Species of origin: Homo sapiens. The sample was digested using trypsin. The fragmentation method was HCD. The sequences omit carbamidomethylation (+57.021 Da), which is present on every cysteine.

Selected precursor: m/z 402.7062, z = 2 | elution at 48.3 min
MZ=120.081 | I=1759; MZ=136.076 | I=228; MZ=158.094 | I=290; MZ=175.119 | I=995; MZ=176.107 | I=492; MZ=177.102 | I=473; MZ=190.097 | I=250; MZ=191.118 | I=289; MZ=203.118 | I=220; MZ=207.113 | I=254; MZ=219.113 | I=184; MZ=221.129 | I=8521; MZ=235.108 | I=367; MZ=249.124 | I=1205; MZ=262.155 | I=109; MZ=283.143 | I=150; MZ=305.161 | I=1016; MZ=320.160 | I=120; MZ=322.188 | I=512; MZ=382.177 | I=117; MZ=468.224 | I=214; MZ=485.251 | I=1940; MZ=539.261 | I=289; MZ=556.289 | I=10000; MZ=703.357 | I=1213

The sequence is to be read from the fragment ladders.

Precursor at m/z 402.7062 and 2+, hence neutral mass 803.398 Da.

The y ladder begins at 19.018 (water plus a proton) and is read from the C-terminus:
y1 175.119: +156.101 = R
y2 322.188: +147.069 = F
y3 485.251: +163.063 = Y
y4 556.289: +71.038 = A
y5 703.357: +147.068 = F
Step from the last y ion to MH+: 101.05 = T

b ladder as read from the N-terminus, with a proton (1.007) as the base:
b2 249.124: +248.117 = maybe F + T; order not shown
b3 320.160: +71.036 = A
From the end of the b ladder to the whole peptide (MH+, less water): 466.23 = an unread stretch

The peptide comes out as TFAYFR, calculated mass 803.397 Da.

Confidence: confident, 99%
Peak assignments: y4 at 556.289 | a2 at 221.129 | y3 at 485.251 | imm. F at 120.081 | y5 at 703.357 | b2 at 249.124 | y2-NH3 at 305.161 | y1 at 175.119 | y2 at 322.188 | internal-AY at 235.108 | y1-NH3 at 158.094 | internal-FA-CO at 191.118 | y4-NH3 at 539.261 | internal-AY-CO at 207.113 | imm. Y at 136.076 | y3-NH3 at 468.224 | internal-FA at 219.113 | b3 at 320.160 | internal-FAY at 382.177